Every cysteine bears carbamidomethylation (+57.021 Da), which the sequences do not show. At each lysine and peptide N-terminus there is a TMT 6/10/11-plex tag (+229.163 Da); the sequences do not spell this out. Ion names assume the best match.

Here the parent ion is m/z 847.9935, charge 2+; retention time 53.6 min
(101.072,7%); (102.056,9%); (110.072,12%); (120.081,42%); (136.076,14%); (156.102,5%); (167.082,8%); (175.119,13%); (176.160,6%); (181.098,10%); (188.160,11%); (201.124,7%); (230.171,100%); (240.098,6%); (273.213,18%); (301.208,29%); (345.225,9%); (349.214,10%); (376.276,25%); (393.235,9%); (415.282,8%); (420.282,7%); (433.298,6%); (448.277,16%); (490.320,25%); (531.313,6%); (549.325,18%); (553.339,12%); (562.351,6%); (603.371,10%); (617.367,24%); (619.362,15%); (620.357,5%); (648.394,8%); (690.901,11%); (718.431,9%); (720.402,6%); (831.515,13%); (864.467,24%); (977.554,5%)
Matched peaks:
102.056	E immonium
120.081	F immonium
201.124	int TV
230.171	intact tag
273.213	a1
301.208	b1
376.276	y1
420.282	a2
433.298	y2
448.277	b2
490.320	y3
531.313	b3-H2O
549.325	b3
619.362	y4
648.394	b4
718.431	y5
831.515	y6
864.467	b6
977.554	b7
Match: AFTVTDLVEGGK
Posterior probability: 99%
Elemental formula: C71[13C]8H129N15[15N]2O23 | Calculated mass: 1693.9656 Da | Share of listed intensity explained: 65% | Bonds covered: 10 of 11 | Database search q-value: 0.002 | From protein: Titin (Ttn, A2ASS6) | Protein positions: 22121-22132 | Species: Mus musculus | Observed mass: 1693.972 Da | Residues the ladder does not order: T5-D6

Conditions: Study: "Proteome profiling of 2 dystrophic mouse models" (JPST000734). The sample originates from Mus musculus. Sample details: strain: C57BL/6 background; material: tibialis anterior muscle; health: mixed: healthy and Duchenne muscular dystrophy models; multiplexed genotypes: wild type, mdx, mdx52 (3 mice each); fraction: IEF fraction 43. The digesting enzyme was trypsin. Recorded with HCD fragmentation (instrument: Q Exactive).